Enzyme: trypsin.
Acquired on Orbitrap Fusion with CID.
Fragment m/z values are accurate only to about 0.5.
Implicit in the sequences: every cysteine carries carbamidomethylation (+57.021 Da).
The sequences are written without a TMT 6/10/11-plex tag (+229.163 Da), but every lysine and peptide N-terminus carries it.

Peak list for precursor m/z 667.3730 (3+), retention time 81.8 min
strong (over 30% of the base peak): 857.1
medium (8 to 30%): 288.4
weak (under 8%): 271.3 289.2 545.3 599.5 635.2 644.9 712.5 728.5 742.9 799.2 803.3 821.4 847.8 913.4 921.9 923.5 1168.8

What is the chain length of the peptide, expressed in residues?
13 residues.

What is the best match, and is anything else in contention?
#1 EADEEQKPVIDLR - 99%

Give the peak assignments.
- 288.4: y(2) +LR
- 712.5: y(6)
- 599.5: y(8)(2+) +QK
- 728.5: y(10)(2+) +EE
- 545.3: b(3) +EAD
- 644.9: b(7)(2+)
- 857.1: b(11)(2+)

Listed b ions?
b3, b7 and b11.

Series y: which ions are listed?
y2, y6, y8 and y10.